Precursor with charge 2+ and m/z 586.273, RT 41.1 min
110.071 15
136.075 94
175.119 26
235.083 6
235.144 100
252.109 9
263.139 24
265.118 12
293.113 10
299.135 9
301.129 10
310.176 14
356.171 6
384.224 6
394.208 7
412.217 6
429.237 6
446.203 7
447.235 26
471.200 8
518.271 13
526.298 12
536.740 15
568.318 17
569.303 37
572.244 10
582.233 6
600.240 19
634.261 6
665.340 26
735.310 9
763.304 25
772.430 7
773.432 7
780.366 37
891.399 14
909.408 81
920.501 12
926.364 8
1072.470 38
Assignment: VYEDFAHYK
How sure: 99%
Other contenders: n/a
Intensity explained: 69%
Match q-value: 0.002
Neutral mass: 1170.531 Da
Fragment matches:
y(2): 310.176
y(3): 447.235
y(4): 518.271
y(5): 665.340
y(6): 780.366
y(7): 909.408
y(8): 1072.470
y(8)²⁺: 536.740
b(2): 263.139
y(7)-H2O: 891.399
y(7)-H2O²⁺: 446.203
a(2): 235.144
int. YE-CO: 265.118
int. YE: 293.113
int. HY: 301.129
int. FAH: 356.171
int. DFAH: 471.200
imm(H): 110.071
imm(Y): 136.075

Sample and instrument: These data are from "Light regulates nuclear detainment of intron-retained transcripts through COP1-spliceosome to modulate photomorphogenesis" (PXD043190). Derived from Arabidopsis thaliana. Conditions of this sample: genotype: DCS1 overexpression (YFP tag); treatment: immunoprecipitation bait DCS1 (YFP tag). Cleavage enzyme: trypsin. Data were collected with HCD fragmentation on Orbitrap Fusion.